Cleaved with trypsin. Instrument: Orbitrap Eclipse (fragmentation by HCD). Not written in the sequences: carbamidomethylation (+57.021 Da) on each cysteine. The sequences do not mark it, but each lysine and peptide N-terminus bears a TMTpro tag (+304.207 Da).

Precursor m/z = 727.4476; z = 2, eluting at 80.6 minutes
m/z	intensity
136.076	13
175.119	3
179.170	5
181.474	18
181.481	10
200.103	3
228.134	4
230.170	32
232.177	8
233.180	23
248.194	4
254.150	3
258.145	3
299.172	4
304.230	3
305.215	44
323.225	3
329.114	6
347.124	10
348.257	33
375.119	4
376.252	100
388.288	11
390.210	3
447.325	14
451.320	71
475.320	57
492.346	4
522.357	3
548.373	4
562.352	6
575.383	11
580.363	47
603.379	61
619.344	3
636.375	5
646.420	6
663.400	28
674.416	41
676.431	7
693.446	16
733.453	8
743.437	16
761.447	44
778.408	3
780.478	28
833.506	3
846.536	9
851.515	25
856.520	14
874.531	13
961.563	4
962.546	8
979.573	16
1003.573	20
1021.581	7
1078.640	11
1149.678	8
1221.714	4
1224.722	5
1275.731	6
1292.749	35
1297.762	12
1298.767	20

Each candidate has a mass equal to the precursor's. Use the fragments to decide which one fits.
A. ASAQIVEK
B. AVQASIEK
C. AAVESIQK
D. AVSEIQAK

Option B. A count of matched b and y ions gives 6 for A, 14 for B, 4 for C and 8 for D.

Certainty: 99%
Marked peaks: 200.103 is int(QA); 228.134 is int(VQ); 299.172 is int(VQA); 305.215 is cleaved tag; 348.257 is a1; 376.252 is b1; 447.325 is a2; 451.320 is y1; 475.320 is b2; 562.352 is y2-H2O; 575.383 is a3; 580.363 is y2; 603.379 is b3; 646.420 is a4; 674.416 is b4; 693.446 is y3; 733.453 is a5; 743.437 is b5-H2O; 761.447 is b5; 780.478 is y4; 833.506 is y5-H2O; 846.536 is a6; 851.515 is y5; 856.520 is b6-H2O; 874.531 is b6; 961.563 is y6-H2O; 962.546 is y6-NH3; 979.573 is y6; 1003.573 is b7; 1078.640 is y7